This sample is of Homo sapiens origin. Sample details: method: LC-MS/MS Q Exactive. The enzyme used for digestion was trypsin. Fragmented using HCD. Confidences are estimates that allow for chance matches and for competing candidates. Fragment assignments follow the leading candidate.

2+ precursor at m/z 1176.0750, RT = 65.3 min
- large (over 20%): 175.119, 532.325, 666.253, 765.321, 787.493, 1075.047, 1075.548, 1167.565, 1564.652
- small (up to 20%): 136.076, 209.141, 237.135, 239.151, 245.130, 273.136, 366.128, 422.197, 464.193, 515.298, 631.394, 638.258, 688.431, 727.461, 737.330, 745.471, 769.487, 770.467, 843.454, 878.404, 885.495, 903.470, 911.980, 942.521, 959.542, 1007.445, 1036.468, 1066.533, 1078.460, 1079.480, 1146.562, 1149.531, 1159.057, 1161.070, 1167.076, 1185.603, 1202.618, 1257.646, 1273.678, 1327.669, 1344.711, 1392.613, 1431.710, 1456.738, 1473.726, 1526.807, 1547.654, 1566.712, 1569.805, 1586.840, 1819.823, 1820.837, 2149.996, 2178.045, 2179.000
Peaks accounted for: 136.076 = Y immonium, 175.119 = y1, 209.141 = int HV-CO, 237.135 = int HV, 245.130 = int PF, 366.128 = b3, 464.193 = int YYH, 515.298 = y4-NH3, 532.325 = y4, 638.258 = a5, 666.253 = b5, 688.431 = y5, 737.330 = a6, 765.321 = b6, 770.467 = y6-NH3, 787.493 = y6, 843.454 = y15^2, 878.404 = b7, 885.495 = y7-NH3, 903.470 = y16-NH3^2, 911.980 = y16^2, 942.521 = y8-NH3, 959.542 = y8, 1007.445 = b8, 1066.533 = y18-NH3^2, 1075.047 = y18^2, 1075.548 = y18^2+i, 1149.531 = b10, 1167.076 = prec-H2O^2, 1167.565 = prec-NH3^2, 1185.603 = y10-NH3, 1202.618 = y10, 1273.678 = y11, 1327.669 = y12-NH3, 1344.711 = y12, 1392.613 = b12, 1456.738 = y13-NH3, 1473.726 = y13, 1547.654 = b14-NH3, 1564.652 = b14, 1569.805 = y14-NH3, 1586.840 = y14, 1819.823 = b16, 1820.837 = b16+i
Ranked matches: {"SDYYHVLEAANEGDVRPFIR": 0.99}
Modified residues: none; Theoretical neutral mass: 2350.1342 Da; Precursor mass error: +0.5 ppm; Share of listed intensity explained: 86%; From protein: Protein adenylyltransferase FICD (FICD, Q9BVA6); Location: 397-416; Species: Homo sapiens; Observed mass: 2350.135 Da; Order taken from the database: S1-D2, N11-E12, G13-D14, P17-I19